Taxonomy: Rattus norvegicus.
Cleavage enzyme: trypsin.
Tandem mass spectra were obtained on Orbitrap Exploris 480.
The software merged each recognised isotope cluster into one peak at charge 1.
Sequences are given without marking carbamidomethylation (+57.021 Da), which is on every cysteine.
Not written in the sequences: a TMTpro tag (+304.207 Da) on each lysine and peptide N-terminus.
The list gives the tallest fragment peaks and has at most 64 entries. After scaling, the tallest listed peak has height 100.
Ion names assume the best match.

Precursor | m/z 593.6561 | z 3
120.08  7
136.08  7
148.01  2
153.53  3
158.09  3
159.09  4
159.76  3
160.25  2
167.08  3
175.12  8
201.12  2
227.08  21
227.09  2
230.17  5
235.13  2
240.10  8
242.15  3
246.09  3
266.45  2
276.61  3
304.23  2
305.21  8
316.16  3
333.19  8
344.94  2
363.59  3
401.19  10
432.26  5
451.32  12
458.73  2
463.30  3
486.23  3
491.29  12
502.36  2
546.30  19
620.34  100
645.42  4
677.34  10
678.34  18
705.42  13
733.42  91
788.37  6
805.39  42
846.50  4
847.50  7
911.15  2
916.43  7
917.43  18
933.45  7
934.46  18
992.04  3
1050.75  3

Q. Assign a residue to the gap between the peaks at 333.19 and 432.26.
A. Subtraction gives 99.07, which matches the residue mass of valine (V) (99.07).

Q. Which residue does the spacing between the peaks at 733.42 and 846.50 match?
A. The step is 113.08; leucine or isoleucine (L/I) has residue mass 113.08 and matches it.

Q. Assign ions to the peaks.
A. 175.12 [y1]; 333.19 [y3]; 432.26 [y4]; 546.30 [y5]; 677.34 [y6]; 805.39 [y7]; 933.45 [y8]; 491.29 [b1]; 620.34 [b2]; 733.42 [b3]; 846.50 [b4]; 158.09 [y1-NH3]; 316.16 [y3-NH3]; 788.37 [y7-NH3]; 916.43 [y8-NH3]; 463.30 [a1]; 705.42 [a3]; 242.15 [int. LQ]; 246.09 [int. MN]; 159.09 [W immonium]; 305.21 [cleaved tag]

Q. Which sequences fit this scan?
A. WELLQQMNVGTR
Match confidence: very high
Close rivals: none in contention

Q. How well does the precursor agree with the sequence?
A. theoretical_mz=593.6563; error=-0.3 ppm.

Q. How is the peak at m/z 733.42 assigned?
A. m/z 733.42 is labelled b3, which refers to the first 3 residues (WEL), charge 1+.

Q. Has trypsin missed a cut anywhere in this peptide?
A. Missed cleavages: none.

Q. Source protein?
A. Keratin, type II cytoskeletal 2 epidermal (KRT2, P35908, Homo sapiens), residues 210 to 221.